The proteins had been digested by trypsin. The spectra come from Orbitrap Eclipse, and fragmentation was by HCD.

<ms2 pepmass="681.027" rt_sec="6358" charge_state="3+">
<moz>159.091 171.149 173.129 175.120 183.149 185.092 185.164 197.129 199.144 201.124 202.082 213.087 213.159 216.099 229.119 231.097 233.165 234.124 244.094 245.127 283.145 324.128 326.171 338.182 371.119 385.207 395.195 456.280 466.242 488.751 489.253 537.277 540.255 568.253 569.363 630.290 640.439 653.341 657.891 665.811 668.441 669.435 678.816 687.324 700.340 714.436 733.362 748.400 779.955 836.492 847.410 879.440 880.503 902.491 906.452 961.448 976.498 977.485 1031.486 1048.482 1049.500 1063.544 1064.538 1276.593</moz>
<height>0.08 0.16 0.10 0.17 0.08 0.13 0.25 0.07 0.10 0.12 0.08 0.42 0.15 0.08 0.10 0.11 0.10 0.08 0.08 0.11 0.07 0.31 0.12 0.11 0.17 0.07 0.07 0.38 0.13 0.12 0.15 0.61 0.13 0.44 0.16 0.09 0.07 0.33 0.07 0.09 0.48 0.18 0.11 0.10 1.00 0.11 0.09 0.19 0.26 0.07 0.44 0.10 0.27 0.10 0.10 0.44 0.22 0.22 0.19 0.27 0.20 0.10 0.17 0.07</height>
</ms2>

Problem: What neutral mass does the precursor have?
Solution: Evaluating 3 × (m/z − 1.00728) gives 2040.059 Da.

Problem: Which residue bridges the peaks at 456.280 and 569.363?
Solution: The gap is 113.083, which matches leucine or isoleucine (L/I), residue mass 113.084.

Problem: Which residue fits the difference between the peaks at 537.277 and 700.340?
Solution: Spacing 163.063 -> tyrosine (Y), residue mass 163.063.

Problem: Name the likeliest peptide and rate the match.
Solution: VIKDLVPDLSNFYAQYR [99%]

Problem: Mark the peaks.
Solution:
mz,ion
700.340,y5
537.277,y4
668.441,b6
961.448,y7
847.410,y6
213.087,internal-PD
456.280,b4
880.503,b8
1048.482,y8
185.164,a2
175.120,y1
569.363,b5
213.159,b2
466.242,y3
185.092,internal-PD-CO
201.124,internal-LS
326.171,internal-PDL
678.816,y11-NH3++
338.182,y2
906.452,y15-NH3++
173.129,internal-LS-CO
687.324,y11++
229.119,internal-DL
630.290,y10-NH3++
202.082,internal-SN
1276.593,y10
197.129,internal-VP
640.439,a6

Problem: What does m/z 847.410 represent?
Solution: m/z: 847.410 | Ion: y6 | Description: the last 6 residues (FYAQYR), charge 1+

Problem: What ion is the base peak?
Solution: The ion y5 gives the peak at m/z 700.340; it corresponds to the last 5 residues (YAQYR), charge 1+.

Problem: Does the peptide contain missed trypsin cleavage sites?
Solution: Missed after K3; count 1.

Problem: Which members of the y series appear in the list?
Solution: y1, y2, y3, y4, y5, y6, y7, y8, y10 and y11.